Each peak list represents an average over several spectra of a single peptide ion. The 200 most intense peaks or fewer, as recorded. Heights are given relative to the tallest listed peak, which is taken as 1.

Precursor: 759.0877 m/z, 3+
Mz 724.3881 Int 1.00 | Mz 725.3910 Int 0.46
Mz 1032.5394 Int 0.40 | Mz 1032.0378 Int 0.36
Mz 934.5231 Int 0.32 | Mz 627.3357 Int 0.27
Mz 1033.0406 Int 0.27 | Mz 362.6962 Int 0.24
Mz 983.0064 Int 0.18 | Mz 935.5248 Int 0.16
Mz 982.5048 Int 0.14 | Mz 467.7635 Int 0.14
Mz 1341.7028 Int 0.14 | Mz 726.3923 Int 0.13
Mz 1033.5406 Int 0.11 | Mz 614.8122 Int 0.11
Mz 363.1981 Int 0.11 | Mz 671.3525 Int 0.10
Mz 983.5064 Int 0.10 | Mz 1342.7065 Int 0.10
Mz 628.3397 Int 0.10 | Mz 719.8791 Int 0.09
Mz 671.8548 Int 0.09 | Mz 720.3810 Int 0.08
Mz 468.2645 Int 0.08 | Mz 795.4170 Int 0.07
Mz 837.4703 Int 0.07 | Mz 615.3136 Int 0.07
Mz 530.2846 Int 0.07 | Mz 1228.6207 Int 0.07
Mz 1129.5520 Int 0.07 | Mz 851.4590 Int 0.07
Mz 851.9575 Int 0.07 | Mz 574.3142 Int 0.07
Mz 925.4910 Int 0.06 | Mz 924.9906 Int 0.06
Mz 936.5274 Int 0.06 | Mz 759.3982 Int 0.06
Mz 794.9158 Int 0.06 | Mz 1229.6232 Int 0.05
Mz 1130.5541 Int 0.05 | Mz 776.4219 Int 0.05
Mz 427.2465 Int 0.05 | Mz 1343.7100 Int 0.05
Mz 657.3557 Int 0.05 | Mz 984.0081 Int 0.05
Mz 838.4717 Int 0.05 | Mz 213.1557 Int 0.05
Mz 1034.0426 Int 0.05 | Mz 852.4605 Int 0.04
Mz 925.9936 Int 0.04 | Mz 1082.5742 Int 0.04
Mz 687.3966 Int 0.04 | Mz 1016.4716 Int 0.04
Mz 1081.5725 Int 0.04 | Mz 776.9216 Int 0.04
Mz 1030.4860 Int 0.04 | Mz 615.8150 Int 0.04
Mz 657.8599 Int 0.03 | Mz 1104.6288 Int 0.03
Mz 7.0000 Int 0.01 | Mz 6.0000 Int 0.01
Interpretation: LVVDFLAEHFGLPLPPPSQAK
How sure: 0.99
Alternative assignments: n/a
Modifications: none; Elemental formula: C109H167N25O28; Calculated monoisotopic mass: 2274.2412 Da; Order not fixed by the main ion series: A7-F10, P17-K21
Ions assigned:
530.28,y5
627.34,y6
724.39,y7
362.70,y7^2
837.47,y8
934.52,y9
467.76,y9^2
1104.63,y11
794.92,y15^2
851.46,y16^2
924.99,y17^2
982.50,y18^2
1032.04,y19^2
1081.57,y20^2
213.16,b2
427.25,b4
574.31,b5
687.40,b6
1228.62,b11
614.81,b11^2
1341.70,b12
671.35,b12^2
719.88,b13^2
776.42,b14^2
363.20,y7^2 isotope
468.26,y9^2 isotope
615.31,b11^2 isotope
615.82,b11^2 2nd isotope
628.34,y6 isotope
671.85,b12^2 isotope
720.38,b13^2 isotope
725.39,y7 isotope
726.39,y7 2nd isotope
776.92,b14^2 isotope
795.42,y15^2 isotope
838.47,y8 isotope
851.96,y16^2 isotope
852.46,y16^2 2nd isotope
925.49,y17^2 isotope
925.99,y17^2 2nd isotope
935.52,y9 isotope
936.53,y9 2nd isotope
983.01,y18^2 isotope
983.51,y18^2 2nd isotope
984.01,y18^2 3rd isotope
1032.54,y19^2 isotope
1033.04,y19^2 2nd isotope
1033.54,y19^2 3rd isotope
1229.62,b11 isotope
1342.71,b12 isotope
1343.71,b12 2nd isotope

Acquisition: The sample comes from Zea mays. Fragmentation was done with CID.